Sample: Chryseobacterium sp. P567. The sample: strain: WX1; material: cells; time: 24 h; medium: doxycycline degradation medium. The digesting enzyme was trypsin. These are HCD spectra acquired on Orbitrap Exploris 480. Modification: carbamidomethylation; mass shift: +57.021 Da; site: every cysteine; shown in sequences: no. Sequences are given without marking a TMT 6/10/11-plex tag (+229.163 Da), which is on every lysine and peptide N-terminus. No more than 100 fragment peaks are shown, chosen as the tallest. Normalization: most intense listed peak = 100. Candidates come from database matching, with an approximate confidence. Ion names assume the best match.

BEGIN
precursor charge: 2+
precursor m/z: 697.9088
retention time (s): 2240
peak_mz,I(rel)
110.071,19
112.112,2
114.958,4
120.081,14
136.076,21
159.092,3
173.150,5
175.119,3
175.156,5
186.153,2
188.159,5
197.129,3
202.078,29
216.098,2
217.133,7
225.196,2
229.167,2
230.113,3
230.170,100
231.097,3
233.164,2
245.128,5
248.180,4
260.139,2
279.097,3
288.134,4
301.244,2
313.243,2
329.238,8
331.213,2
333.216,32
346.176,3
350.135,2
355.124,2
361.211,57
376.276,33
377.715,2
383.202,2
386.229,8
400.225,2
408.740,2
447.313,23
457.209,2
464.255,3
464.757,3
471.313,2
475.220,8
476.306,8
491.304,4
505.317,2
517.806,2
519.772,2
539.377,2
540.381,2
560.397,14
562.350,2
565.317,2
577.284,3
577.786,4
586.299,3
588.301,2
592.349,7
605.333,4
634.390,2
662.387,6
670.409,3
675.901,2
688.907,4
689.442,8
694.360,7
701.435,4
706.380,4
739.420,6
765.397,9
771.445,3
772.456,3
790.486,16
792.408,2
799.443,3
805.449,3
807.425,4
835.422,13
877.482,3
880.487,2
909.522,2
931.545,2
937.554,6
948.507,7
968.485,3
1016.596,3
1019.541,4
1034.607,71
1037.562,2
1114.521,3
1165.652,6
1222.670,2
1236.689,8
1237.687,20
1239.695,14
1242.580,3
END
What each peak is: imm(F) = 120.081 | int(PF-CO) = 217.133 | intact tag = 230.170 | int(TE) = 231.097 | int(PF) = 245.128 | a1 = 333.216 | int(PFT) = 346.176 | b1 = 361.211 | y1 = 376.276 | y2 = 447.313 | int(PFTE) = 475.220 | y7++ = 517.806 | y3 = 560.397 | int(PFTEI) = 588.301 | b3 = 605.333 | p-H2O++ = 688.907 | y4 = 689.442 | b4 = 706.380 | y5 = 790.486 | a5 = 807.425 | b5 = 835.422 | y6 = 937.554 | b6 = 948.507 | y7-H2O = 1016.596 | b7 = 1019.541 | y7 = 1034.607
Best match: MPFTEIAK
Conf.: near certain
Calculated mass: 1393.8045 Da
Matched intensity: 57%
Backbone bonds with an ion: 7 of 7
Precursor neutral mass: 1393.803 Da
Residues whose order the peaks leave open: none